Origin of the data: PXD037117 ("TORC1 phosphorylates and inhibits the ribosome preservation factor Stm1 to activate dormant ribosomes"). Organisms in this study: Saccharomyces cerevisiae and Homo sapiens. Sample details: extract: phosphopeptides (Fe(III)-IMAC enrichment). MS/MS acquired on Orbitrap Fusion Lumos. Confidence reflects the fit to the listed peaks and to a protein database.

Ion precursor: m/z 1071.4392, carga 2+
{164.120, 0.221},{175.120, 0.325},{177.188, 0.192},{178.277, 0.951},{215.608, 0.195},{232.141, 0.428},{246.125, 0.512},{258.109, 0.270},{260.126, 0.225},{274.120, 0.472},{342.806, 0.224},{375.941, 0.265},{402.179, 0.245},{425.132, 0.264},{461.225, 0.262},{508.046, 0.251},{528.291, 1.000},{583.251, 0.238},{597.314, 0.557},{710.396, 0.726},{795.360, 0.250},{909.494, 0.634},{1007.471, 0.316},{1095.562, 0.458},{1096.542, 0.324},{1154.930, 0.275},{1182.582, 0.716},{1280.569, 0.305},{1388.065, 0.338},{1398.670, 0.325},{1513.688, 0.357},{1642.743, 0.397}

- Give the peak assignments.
  y(1) (175.120); y(2) (232.141); a(2) (246.125); int QE (258.109); b(2) (274.120); b(3) (402.179); y(5) (528.291); y(6)-H3PO4 (597.314); y(7)-H3PO4 (710.396); y(9)-H3PO4 (909.494); y(9) (1007.471); y(11)-H3PO4 (1095.562); y(12)-H3PO4 (1182.582); y(12) (1280.569); y(14)-H3PO4 (1398.670); y(15)-H3PO4 (1513.688); y(16)-H3PO4 (1642.743)

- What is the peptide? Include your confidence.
  SWQEDSESGEAQLS(+79.97)PQAGR 99%

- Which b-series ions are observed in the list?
  b2 and b3.

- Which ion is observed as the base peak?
  The ion y(5) gives the peak at m/z 528.291; it corresponds to the last 5 residues (PQAGR), charge 1+.